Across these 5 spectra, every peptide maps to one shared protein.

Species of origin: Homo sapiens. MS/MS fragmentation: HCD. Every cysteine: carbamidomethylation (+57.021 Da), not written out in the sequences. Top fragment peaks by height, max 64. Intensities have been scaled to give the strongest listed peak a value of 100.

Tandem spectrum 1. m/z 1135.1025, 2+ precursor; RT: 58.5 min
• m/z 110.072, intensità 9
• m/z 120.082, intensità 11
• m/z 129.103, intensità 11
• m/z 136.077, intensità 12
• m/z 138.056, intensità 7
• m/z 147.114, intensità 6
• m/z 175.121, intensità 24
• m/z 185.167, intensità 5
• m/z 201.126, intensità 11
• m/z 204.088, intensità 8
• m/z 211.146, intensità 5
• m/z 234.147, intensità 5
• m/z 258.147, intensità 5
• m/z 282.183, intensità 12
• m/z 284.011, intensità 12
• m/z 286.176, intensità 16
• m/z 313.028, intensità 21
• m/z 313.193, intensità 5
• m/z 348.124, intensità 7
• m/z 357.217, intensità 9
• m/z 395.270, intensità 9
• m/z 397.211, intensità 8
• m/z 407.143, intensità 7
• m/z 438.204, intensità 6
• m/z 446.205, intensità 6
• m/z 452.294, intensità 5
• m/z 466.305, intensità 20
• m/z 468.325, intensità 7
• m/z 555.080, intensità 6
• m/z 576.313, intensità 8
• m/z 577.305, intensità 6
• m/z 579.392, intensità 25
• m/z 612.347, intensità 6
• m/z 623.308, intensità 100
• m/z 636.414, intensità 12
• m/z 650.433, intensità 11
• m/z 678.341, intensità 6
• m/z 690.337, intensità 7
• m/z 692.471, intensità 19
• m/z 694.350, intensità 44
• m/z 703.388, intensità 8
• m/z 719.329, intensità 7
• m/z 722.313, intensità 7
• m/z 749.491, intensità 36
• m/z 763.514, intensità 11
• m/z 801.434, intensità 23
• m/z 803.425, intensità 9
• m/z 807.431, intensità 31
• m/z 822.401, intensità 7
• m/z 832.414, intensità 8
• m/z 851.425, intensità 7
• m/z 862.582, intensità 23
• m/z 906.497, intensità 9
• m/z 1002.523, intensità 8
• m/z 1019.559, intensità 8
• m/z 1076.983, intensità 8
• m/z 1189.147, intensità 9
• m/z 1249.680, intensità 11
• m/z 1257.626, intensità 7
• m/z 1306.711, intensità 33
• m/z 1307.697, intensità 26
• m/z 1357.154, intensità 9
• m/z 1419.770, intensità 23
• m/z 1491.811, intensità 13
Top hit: TAIAYGAMAIGETLVLAPEYSK
Conf.: confident
Fragment ions: 129.103 (y1-H2O), 136.077 (imm Y), 147.114 (y1), 234.147 (y2), 282.183 (internal-LAP), 286.176 (b3), 357.217 (b4), 397.211 (y3), 577.305 (b6), 623.308 (y5), 694.350 (y6), 807.431 (y7), 832.414 (b9-H2O), 906.497 (y8), 1002.523 (b11-H2O), 1249.680 (y11), 1306.711 (y12), 1419.770 (y13)

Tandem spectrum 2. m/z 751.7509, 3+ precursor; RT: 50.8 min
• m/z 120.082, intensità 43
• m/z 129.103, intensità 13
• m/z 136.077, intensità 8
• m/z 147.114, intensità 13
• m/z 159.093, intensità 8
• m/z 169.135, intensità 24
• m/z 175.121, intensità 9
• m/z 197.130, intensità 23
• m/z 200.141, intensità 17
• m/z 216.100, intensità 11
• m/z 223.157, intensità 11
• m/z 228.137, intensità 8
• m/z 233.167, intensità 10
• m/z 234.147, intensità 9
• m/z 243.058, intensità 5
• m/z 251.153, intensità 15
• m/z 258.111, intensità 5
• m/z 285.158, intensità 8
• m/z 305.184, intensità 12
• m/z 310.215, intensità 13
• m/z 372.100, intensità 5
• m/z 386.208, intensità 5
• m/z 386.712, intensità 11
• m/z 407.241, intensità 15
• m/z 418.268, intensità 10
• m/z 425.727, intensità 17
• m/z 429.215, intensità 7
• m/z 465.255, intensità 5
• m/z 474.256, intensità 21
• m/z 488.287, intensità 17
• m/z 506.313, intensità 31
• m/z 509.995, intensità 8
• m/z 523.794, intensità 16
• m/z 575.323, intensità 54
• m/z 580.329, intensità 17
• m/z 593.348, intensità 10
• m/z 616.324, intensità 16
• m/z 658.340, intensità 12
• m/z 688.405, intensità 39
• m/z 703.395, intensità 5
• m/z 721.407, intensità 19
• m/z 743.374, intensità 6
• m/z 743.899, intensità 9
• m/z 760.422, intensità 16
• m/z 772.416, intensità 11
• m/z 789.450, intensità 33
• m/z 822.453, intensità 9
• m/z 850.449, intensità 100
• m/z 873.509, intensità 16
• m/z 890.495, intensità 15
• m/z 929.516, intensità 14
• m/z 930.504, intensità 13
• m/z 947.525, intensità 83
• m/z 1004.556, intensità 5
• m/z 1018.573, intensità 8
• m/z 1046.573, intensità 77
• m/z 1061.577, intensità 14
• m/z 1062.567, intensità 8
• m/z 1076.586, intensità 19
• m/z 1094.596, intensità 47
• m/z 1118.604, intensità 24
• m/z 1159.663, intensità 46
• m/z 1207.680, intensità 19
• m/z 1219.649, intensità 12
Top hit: HIGVVSQEPVLFGTTISNNIK
Conf.: confident
Fragment ions: 120.082 (imm F), 129.103 (y1-H2O), 147.114 (y1), 169.135 (internal-PV-CO), 197.130 (internal-PV), 200.141 (internal-NI-CO), 216.100 (internal-SQ), 223.157 (a2), 228.137 (internal-NI), 251.153 (b2), 258.111 (internal-QE), 310.215 (internal-PVL), 386.712 (y7-NH3^2), 407.241 (b4), 425.727 (b8^2), 429.215 (internal-ISNN), 465.255 (y9-H2O^2), 474.256 (b9^2), 488.287 (y4), 506.313 (b5), 523.794 (b10^2), 575.323 (y5), 580.329 (b11^2), 593.348 (b6), 688.405 (y6), 703.395 (b7-H2O), 721.407 (b7), 789.450 (y7), 822.453 (a8), 850.449 (b8), 890.495 (y8), 929.516 (y9-H2O), 930.504 (y9-NH3), 947.525 (y9), 1018.573 (a10), 1046.573 (b10), 1076.586 (y10-H2O), 1094.596 (y10), 1159.663 (b11), 1207.680 (y11)

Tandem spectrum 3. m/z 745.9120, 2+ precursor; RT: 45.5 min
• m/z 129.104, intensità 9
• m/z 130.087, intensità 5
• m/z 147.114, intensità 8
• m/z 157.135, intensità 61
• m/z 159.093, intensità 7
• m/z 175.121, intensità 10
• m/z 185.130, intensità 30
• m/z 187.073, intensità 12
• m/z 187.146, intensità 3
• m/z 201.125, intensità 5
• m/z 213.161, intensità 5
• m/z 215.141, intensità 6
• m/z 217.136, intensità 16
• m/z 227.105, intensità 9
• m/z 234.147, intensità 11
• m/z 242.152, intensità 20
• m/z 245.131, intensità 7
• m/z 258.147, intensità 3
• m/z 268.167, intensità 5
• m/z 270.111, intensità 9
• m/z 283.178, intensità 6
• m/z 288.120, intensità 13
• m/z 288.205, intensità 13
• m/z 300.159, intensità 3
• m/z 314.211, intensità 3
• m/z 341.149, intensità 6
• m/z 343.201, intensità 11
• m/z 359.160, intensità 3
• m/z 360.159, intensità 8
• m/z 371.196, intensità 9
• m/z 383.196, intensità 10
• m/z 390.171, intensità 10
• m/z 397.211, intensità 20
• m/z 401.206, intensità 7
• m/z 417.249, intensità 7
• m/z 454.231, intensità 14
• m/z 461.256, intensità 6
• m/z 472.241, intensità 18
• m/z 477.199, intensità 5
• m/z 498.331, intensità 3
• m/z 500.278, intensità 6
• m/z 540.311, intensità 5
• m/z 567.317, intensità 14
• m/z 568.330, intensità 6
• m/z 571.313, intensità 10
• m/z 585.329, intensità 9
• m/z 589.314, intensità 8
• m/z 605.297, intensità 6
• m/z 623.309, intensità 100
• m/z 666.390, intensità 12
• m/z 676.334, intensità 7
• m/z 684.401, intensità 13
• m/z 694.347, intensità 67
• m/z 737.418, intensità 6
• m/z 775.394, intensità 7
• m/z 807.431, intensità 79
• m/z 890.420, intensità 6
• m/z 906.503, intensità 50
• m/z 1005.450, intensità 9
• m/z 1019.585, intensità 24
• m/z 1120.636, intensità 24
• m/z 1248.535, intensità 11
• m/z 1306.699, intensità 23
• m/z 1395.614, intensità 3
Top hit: AIGETLVLAPEYSK
Conf.: confident
Fragment ions: 129.104 (y1-H2O), 130.087 (y1-NH3), 147.114 (y1), 157.135 (a2), 185.130 (b2), 187.073 (internal-GE), 187.146 (internal-TL-CO), 213.161 (internal-LV), 215.141 (internal-TL), 227.105 (internal-PE), 234.147 (y2), 242.152 (b3), 270.111 (internal-GET-H2O), 288.120 (internal-GET), 300.159 (internal-IGE), 314.211 (internal-TLV), 343.201 (a4), 371.196 (b4), 390.171 (internal-PEY), 397.211 (y3), 401.206 (internal-IGET), 454.231 (b5-H2O), 472.241 (b5), 477.199 (internal-PEYS), 567.317 (b6-H2O), 585.329 (b6), 605.297 (y5-H2O), 623.309 (y5), 666.390 (b7-H2O), 676.334 (y6-H2O), 684.401 (b7), 694.347 (y6), 807.431 (y7), 906.503 (y8), 1019.585 (y9), 1120.636 (y10), 1306.699 (y12)

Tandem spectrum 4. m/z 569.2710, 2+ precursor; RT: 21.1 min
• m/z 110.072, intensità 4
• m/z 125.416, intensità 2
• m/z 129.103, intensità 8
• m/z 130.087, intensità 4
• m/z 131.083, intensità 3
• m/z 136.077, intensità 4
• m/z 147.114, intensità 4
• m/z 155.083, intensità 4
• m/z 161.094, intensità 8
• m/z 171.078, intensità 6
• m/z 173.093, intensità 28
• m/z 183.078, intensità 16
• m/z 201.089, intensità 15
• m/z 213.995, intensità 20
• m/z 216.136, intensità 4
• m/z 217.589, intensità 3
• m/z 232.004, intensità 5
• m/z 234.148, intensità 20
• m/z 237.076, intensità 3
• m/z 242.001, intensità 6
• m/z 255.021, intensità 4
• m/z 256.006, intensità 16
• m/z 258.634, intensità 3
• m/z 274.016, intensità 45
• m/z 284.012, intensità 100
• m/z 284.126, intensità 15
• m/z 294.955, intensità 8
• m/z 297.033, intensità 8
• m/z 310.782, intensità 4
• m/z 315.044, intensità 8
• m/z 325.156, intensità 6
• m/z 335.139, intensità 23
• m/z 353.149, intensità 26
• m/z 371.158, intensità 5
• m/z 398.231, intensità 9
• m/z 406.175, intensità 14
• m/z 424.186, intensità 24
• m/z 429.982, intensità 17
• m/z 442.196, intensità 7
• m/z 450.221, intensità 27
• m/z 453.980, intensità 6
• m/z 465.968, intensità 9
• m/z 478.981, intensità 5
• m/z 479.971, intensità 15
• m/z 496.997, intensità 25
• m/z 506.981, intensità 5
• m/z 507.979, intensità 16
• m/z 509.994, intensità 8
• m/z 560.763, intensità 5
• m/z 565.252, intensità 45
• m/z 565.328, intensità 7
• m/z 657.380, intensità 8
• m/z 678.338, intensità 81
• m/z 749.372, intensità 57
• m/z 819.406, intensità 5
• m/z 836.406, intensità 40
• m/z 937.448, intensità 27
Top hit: EATSALDSESK
Conf.: confident
Fragment ions: 129.103 (y1-H2O), 130.087 (y1-NH3), 147.114 (y1), 173.093 (a2), 183.078 (b2-H2O), 201.089 (b2), 216.136 (y2-H2O), 234.148 (y2), 284.126 (b3-H2O), 371.158 (b4-H2O), 442.196 (b5-H2O), 450.221 (y4), 560.763 (precursor-NH3^2), 565.252 (y5), 678.338 (y6), 749.372 (y7), 836.406 (y8), 937.448 (y9)

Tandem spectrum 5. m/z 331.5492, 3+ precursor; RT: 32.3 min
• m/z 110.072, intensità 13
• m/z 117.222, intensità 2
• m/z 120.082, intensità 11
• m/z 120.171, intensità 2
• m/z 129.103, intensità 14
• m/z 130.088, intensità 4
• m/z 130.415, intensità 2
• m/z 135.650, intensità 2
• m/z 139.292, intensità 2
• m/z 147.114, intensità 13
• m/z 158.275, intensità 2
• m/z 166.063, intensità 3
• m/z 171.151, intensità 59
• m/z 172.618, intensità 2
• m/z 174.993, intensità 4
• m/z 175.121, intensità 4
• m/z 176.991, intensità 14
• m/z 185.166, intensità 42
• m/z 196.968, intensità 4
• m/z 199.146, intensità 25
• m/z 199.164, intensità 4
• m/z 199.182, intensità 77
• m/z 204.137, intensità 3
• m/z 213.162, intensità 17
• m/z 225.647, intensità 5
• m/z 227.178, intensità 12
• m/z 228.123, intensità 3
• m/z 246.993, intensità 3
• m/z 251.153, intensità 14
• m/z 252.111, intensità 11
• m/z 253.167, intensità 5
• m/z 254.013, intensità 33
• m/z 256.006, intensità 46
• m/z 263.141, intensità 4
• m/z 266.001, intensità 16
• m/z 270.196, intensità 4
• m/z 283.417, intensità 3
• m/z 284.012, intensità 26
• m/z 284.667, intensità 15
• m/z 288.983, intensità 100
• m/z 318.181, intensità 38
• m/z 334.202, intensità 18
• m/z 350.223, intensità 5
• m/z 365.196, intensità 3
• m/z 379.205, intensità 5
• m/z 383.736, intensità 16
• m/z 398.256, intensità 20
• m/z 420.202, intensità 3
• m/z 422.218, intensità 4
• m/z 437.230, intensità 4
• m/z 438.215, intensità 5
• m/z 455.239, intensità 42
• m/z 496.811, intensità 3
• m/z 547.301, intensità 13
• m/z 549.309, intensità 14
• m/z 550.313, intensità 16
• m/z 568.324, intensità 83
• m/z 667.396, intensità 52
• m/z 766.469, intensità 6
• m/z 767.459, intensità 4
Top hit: LIVVLHNGK
Conf.: confident
Fragment ions: 110.072 (imm H), 129.103 (y1-H2O), 130.088 (y1-NH3), 147.114 (y1), 171.151 (internal-VV-CO), 185.166 (internal-IV-CO), 199.146 (internal-VV), 199.182 (a2), 204.137 (y2), 213.162 (internal-IV), 227.178 (b2), 228.123 (y4^2), 251.153 (internal-LH), 252.111 (internal-HN), 284.667 (y5^2), 318.181 (y3), 334.202 (y6^2), 350.223 (internal-VLH), 365.196 (internal-LHN), 383.736 (y7^2), 422.218 (internal-LHNG), 437.230 (y4-H2O), 438.215 (y4-NH3), 455.239 (y4), 568.324 (y5), 667.396 (y6), 766.469 (y7)

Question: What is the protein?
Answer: ATP-binding cassette sub-family B member 5 (ABCB5, Q2M3G0).

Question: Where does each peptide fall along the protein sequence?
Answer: HIGVVSQEPVLFGTTISNNIK (463-483), EATSALDSESK (550-560), TAIAYGAMAIGETLVLAPEYSK (959-980), AIGETLVLAPEYSK (967-980), LIVVLHNGK (1222-1230).

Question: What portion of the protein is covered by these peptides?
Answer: 63 of the 1257 residues, or 5%.